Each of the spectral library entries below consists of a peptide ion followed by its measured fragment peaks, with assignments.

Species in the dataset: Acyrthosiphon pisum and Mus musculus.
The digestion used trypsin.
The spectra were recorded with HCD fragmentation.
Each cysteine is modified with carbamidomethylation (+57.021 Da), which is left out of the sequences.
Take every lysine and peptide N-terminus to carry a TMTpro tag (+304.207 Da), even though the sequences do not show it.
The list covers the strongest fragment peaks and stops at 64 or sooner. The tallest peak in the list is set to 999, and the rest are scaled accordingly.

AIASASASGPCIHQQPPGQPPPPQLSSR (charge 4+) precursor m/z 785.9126
110.071 (I=110) (Imm-H)
159.076 (I=38) (int. AS)
167.118 (I=60) (int. PP-28)
172.108 (I=62)
178.053 (I=40)
195.113 (I=75) (int. PP)
228.098 (I=94)
252.134 (I=47) (int. PPG)
266.125 (I=37) (int. HQ)
269.161 (I=136)
283.140 (I=102) (int. PGQ)
315.201 (I=72)
324.206 (I=41)
344.193 (I=68) (y6(2+))
350.719 (I=90)
352.198 (I=120)
376.252 (I=134) (b1)
380.193 (I=329) (int. QPPG)
392.719 (I=315) (y7(2+))
394.184 (I=54) (int. HQQ)
394.235 (I=153)
403.241 (I=41)
429.754 (I=51)
441.246 (I=292) (y8(2+))
489.336 (I=195) (b2)
489.772 (I=474) (y9(2+))
560.373 (I=273) (b3)
629.394 (I=141) (b4-18)
647.405 (I=191) (b4)
679.365 (I=132) (y13(2+))
687.378 (I=209) (y6)
700.431 (I=44) (b5-18)
718.442 (I=169) (b5)
750.403 (I=37)
764.349 (I=76) (int. PCIHQQ)
764.400 (I=129) (b13(2+))
767.405 (I=44) (y7-17)
772.912 (I=87)
780.346 (I=37)
805.474 (I=109) (b6)
814.431 (I=39)
821.373 (I=85)
828.429 (I=212) (b14(2+))
836.941 (I=131)
858.500 (I=53) (b7-18)
876.512 (I=76) (b7)
878.460 (I=80)
881.484 (I=526) (y8)
883.950 (I=62) (b15-17(2+))
892.457 (I=472) (b15(2+))
908.404 (I=99)
961.510 (I=62) (y9-17)
963.543 (I=96) (b8)
969.412 (I=65)
978.536 (I=999) (y9)
1018.022 (I=46) (b18(2+))
1020.565 (I=78) (b9)
1082.051 (I=87) (b19(2+))
1163.618 (I=36) (y11)
1240.567 (I=42)
1260.672 (I=56) (y12)
1277.649 (I=41) (b11)
1357.723 (I=130) (y13)
1390.734 (I=57) (b12)
P(correct): 99%